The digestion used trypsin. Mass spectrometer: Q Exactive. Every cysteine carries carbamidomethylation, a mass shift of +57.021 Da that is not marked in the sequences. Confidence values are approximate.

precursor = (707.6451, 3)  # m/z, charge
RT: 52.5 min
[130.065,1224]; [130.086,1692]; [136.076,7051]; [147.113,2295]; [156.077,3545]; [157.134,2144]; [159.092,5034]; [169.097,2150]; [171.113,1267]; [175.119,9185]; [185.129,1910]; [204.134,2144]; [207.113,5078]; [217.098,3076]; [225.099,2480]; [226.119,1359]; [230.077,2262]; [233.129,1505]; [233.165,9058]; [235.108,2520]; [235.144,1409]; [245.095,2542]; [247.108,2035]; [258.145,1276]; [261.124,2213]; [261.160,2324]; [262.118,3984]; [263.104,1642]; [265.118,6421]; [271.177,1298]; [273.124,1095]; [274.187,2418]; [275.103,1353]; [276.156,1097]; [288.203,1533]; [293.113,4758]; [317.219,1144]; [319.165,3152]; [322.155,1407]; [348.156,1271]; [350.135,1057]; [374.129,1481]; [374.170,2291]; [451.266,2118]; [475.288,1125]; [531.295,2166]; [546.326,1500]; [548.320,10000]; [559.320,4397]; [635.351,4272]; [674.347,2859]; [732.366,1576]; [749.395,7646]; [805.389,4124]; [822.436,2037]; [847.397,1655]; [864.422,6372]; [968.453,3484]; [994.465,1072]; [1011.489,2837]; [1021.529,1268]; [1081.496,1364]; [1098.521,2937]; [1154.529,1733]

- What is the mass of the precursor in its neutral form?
  Evaluating 3 × (m/z − 1.00728) gives 2119.913 Da.

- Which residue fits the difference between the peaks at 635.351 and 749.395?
  The observed gap, 114.044, agrees with the residue mass of asparagine (N), 114.043.

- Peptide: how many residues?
  Peptide length = 18 residues.

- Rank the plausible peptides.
  FLGSNDEEMSFDNSPYIR (prob. 99%)

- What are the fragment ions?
  136.076: imm. Y | 171.113: int LG | 175.119: y1 | 207.113: int SF-CO | 217.098: int SF-H2O | 230.077: int ND | 233.129: int PY-CO | 233.165: a2 | 235.108: int SF | 258.145: int LGS | 261.124: int PY | 261.160: b2 | 263.104: int FD | 271.177: y2-NH3 | 288.203: y2 | 348.156: int SPY | 350.135: int SFD | 374.129: int GSND | 451.266: y3 | 531.295: y4-NH3 | 548.320: y4 | 635.351: y5 | 732.366: y6-NH3 | 749.395: y6 | 847.397: y7-NH3 | 864.422: y7 | 994.465: y8-NH3 | 1011.489: y8 | 1081.496: y9-NH3 | 1098.521: y9
Apparently also in the isolation window: EYVAQFEASALGK [z=2] - 147.113: y1 | 204.134: y2 | 293.113: b2 | 317.219: y3 | 475.288: y5 | 546.326: y6 | 822.436: y8 | 1021.529: y10